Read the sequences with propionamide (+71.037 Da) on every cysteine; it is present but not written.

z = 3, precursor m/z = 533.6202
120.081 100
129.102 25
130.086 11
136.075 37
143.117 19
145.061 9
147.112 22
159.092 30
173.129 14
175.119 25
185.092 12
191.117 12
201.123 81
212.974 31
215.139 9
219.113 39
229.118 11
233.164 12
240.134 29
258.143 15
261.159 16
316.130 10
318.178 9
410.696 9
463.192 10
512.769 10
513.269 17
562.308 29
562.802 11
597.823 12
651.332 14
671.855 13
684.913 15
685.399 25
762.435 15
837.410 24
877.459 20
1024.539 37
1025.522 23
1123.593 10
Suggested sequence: GSIFAVFDSIESAKK
ID confidence: 99%
Elemental formula: C73H115N17O23 | Precursor mass error: +2.2 ppm | Matched intensity: 43% | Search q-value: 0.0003 | Source protein: Lupus La protein homolog (SSB, P10881) | Organism: Bos taurus | Stretches of unproven order: G1-S2, S9-K14
Ions assigned: 147.112 [y1], 762.435 [y7], 877.459 [y8], 1024.539 [y9], 512.769 [y9^2], 1123.593 [y10], 562.308 [y10^2], 597.823 [y11^2], 145.061 [b2], 258.143 [b3], 837.410 [b8], 129.102 [y1-H2O], 130.086 [y1-NH3], 240.134 [b3-H2O], 318.178 [internal FAV], 120.081 [immonium F]

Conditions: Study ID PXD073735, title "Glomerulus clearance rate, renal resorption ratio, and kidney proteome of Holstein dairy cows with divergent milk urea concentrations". Taxon: Bos taurus. Conditions of this sample: strain: German Holstein; material: kidney cortex and medulla; medium: total mixed ration, 15% crude protein. Protease: trypsin. The instrument was Q Exactive HF.